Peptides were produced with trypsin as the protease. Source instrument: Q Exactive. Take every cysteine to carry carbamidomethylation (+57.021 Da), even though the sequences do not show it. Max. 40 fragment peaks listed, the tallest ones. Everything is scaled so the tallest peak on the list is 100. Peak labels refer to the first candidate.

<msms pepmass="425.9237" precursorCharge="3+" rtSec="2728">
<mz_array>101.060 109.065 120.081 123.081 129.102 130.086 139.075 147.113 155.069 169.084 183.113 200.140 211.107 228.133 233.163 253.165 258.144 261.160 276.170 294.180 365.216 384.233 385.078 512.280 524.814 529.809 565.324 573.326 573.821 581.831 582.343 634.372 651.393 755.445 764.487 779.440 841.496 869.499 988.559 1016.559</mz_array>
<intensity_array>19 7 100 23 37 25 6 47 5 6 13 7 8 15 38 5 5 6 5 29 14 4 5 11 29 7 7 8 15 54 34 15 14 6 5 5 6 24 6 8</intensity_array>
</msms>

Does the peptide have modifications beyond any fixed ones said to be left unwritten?
The answer is no.

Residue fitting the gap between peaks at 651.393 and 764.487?
The step is 113.094; leucine or isoleucine (L/I) has residue mass 113.084 and matches it.

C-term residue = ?
Residue: lysine (K).

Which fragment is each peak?
y1 = 147.113; y2 = 294.180; y3 = 365.216; y3^2 = 183.113; y4 = 512.280; y7 = 779.440; y9^2 = 524.814; y10^2 = 581.831; b2 = 228.133; b6 = 651.393; b7 = 764.487; b10^2 = 565.324; y1-H2O = 129.102; y1-NH3 = 130.086; y2-H2O = 276.170; y10-NH3^2 = 573.326; b2-NH3 = 211.107; b6-NH3 = 634.372; a2 = 200.140; int(IF-CO) = 233.163; int(IF) = 261.160; int(NIR) = 384.233; immonium F = 120.081

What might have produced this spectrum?
LNIRPGIFAFK
Estimated confidence: secure